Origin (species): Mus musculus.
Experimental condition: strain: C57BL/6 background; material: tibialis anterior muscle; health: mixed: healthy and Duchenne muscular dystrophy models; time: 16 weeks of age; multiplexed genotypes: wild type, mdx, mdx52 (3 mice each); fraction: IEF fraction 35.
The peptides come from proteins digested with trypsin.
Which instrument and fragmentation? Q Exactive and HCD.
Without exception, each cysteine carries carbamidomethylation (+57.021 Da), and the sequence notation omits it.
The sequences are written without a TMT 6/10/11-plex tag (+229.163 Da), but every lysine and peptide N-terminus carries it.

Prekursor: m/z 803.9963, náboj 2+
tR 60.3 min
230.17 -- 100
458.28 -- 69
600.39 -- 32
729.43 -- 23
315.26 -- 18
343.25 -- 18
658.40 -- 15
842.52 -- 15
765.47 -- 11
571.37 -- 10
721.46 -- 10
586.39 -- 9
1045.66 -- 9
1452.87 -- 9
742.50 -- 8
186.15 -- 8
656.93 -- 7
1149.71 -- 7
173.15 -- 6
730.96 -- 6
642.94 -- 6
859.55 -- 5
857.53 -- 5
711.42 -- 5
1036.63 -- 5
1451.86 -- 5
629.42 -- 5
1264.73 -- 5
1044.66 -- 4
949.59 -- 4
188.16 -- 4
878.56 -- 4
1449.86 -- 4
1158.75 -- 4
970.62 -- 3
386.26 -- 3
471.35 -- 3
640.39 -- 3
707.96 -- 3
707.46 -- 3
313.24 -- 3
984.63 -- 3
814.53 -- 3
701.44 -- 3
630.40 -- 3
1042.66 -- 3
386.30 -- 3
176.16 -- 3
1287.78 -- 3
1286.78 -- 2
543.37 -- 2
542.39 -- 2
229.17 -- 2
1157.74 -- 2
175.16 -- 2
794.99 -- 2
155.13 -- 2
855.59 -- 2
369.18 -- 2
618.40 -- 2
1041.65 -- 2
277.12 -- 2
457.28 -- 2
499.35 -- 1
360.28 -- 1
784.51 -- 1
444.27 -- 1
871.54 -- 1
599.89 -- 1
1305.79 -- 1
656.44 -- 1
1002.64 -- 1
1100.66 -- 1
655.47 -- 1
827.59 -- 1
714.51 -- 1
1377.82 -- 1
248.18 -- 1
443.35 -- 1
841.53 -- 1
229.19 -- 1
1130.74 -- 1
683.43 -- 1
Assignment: IDLSAIKIEF (confidence 99%)
Monoisotopic mass: 1605.9747 Da
Matched intensity: 70%
Cleavages seen: 9 of 9
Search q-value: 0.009
From protein: Myosin light chain 1/3, skeletal muscle isoform (Myl1, P05977)
Residues: 32-41
Observed mass: 1605.978 Da
Matched peaks: {"230.17": "cleaved tag", "277.12": "y2-18", "315.26": "a1", "343.25": "b1", "443.35": "int. IK-28", "458.28": "b2", "471.35": "int. IK", "542.39": "int. AIK", "543.37": "a3", "571.37": "b3", "600.39": "b7^2", "629.42": "int. SAIK", "630.40": "a4", "640.39": "b4-18", "655.47": "int. AIKI", "656.93": "b8^2", "658.40": "b4", "701.44": "a5", "711.42": "b5-18", "721.46": "b9^2", "729.43": "b5", "765.47": "y4", "794.99": "p-18^2", "814.53": "a6", "842.52": "b6", "878.56": "y5", "949.59": "y6", "1036.63": "y7", "1149.71": "y8", "1264.73": "y9"}